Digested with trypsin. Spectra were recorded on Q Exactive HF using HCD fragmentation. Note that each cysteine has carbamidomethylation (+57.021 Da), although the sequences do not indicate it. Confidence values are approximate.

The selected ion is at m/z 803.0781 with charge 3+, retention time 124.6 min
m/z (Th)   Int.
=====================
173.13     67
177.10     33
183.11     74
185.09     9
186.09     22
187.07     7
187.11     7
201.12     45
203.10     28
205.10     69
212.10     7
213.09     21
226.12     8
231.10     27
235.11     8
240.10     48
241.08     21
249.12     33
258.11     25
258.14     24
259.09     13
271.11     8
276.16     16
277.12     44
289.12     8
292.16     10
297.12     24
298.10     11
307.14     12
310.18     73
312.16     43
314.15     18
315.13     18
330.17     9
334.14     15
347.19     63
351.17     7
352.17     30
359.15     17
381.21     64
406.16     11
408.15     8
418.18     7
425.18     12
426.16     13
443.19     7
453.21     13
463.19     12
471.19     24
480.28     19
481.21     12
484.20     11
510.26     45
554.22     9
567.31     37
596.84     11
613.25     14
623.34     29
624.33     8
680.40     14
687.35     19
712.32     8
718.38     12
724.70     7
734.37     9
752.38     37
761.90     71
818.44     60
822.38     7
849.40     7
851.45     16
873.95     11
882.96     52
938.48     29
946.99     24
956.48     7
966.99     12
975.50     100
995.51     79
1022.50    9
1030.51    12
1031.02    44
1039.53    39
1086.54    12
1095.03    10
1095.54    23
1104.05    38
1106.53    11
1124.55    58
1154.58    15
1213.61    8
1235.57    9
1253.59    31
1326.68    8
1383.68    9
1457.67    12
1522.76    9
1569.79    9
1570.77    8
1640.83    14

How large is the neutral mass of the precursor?
2406.212 Da; that is (m/z − 1.00728) times 3.

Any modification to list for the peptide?
No, none to report.

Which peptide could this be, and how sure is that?
VTEQGQELSNEERNLLSVAYK (prob. 0.99)

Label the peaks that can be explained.
y2 = 310.18, y3 = 381.21, y4 = 480.28, y5 = 567.31, y6 = 680.40, y10++ = 596.84, y12++ = 718.38, y13++ = 761.90, y14++ = 818.44, y15++ = 882.96, y16++ = 946.99, y17++ = 975.50, y18++ = 1039.53, y19++ = 1104.05, y20++ = 1154.58, b2 = 201.12, b3 = 330.17, y2-H2O = 292.16, y15-H2O++ = 873.95, y16-NH3++ = 938.48, y17-NH3++ = 966.99, y18-NH3++ = 1031.02, y19-NH3++ = 1095.54, b2-H2O = 183.11, b3-H2O = 312.16, a2 = 173.13, int. QG = 186.09, int. SV = 187.11, int. TE-CO = 203.10, int. TE-H2O = 213.09, int. TE = 231.10, int. AY = 235.11, int. EE-H2O = 241.08, int. SVA = 258.14, int. EE = 259.09, int. EQG-H2O = 297.12, int. QGQ = 314.15, int. EQG = 315.13, int. TEQ = 359.15, int. EQGQ = 443.19
Probable co-eluting peptide: FGFEEGSVELYAEK [z=2] - b2 = 205.10, y2 = 276.16, y3 = 347.19, b3 = 352.17, b4 = 481.21, y4 = 510.26, y5 = 623.34, y6 = 752.38, y7 = 851.45, y9 = 995.51, y10 = 1124.55, y11 = 1253.59